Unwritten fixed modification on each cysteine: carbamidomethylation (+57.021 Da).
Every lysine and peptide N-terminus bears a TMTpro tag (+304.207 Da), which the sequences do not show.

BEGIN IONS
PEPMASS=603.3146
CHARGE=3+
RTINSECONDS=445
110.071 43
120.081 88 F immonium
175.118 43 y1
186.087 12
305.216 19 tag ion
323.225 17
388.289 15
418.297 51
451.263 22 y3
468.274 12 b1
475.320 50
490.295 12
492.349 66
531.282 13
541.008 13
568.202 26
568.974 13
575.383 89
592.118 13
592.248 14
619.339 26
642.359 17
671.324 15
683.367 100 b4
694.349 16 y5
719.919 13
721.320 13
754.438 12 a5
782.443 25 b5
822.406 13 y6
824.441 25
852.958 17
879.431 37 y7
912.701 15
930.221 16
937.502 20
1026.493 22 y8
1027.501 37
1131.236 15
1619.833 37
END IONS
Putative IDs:
1. YGTGVFGQNEYLR [99%]
Modifications: only the fixed ones; Calculated monoisotopic mass: 1806.9225 Da; Share of listed intensity explained: 36%; Protein's organism: Homo sapiens; Order not shown by the fragments: G2-G4, N9-E10, Y11-L12

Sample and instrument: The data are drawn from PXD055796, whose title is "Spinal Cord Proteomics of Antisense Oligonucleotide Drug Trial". Organism(s): Homo sapiens. Conditions of this sample: run type: fraction series; material: spinal cord tissue; extract: high-pH reversed-phase peptide fraction; fraction: 87. The proteins were cleaved with trypsin. These are HCD spectra acquired on Orbitrap Astral.